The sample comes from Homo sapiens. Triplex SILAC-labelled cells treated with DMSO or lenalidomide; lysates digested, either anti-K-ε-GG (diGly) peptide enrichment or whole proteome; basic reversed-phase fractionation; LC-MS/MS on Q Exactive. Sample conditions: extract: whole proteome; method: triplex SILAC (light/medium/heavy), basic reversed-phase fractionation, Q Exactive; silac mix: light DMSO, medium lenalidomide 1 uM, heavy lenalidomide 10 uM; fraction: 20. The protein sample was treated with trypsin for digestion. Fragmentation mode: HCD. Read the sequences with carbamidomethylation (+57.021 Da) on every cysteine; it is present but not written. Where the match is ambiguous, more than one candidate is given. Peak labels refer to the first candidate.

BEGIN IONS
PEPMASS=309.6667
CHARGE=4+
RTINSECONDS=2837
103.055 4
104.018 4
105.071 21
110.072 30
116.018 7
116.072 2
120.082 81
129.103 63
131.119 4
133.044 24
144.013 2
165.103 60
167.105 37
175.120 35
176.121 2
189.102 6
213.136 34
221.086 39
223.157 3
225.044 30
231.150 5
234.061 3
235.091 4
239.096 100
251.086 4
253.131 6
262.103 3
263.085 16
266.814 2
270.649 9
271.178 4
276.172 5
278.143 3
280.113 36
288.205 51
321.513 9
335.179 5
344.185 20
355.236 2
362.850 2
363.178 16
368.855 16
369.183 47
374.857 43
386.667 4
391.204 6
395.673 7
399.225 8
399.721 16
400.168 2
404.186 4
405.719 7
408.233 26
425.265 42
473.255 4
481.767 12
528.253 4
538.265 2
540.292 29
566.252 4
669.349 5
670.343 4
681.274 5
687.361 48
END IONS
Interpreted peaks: 175.120 y1 +R; 288.205 y2 +L; 425.265 y3 +H; 213.136 y3^2; 540.292 y4 +D; 270.649 y4^2; 687.361 y5 +F; 344.185 y5^2; 408.233 y6^2 +K; 481.767 y7^2 +F; 321.513 y7^3; 374.857 y8^3 +C; 271.178 y2-17; 669.349 y5-18; 335.179 y5-18^2; 399.225 y6-18^2; 399.721 y6-17^2; 473.255 y7-17^2; 276.172 internal-FK; 538.265 internal-FKFD; 110.072 Imm-H; 120.082 Imm-F; 133.044 Imm-C(cam)
Best hit: ICFKFDHLR (almost certain, 99%)
Modifications: only the fixed ones
Molecular formula: C57H86N16O13S
Theoretical neutral mass: 1234.6281 Da
Protein's organism: Homo sapiens